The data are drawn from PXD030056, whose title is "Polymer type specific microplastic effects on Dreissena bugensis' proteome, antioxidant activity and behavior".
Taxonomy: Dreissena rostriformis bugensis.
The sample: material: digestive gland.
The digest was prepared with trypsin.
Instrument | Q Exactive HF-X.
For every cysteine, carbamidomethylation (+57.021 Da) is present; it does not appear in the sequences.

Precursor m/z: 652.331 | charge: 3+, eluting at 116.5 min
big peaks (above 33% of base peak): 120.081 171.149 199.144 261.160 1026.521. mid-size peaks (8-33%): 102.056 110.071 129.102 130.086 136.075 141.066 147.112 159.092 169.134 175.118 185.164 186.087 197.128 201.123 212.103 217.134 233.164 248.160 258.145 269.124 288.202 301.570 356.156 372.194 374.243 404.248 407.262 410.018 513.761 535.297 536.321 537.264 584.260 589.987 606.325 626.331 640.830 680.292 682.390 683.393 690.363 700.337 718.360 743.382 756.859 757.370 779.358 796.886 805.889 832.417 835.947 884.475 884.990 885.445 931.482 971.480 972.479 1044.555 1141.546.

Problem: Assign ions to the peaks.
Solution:
147.112	y1 +K
248.160	y2 +T
404.248	y4 +GV
535.297	y5 +M
606.325	y6 +A
743.382	y7 +H
372.194	y7++
513.761	y9++ +PW
1141.546	y10 +D
756.859	y14++
537.264	y15+++ +P
199.144	b2 +VV
1026.521	b10
129.102	y1-H2O
130.086	y1-NH3
796.886	y15-NH3++
171.149	a2
201.123	internal SI
212.103	internal PN
258.145	internal GSI
269.124	internal PNG
356.156	internal PNGS
680.292	internal PWHAMG
110.071	H immonium
120.081	F immonium
159.092	W immonium

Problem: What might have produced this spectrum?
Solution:
  VVFPNGSIDPWHAMGVTK | very strong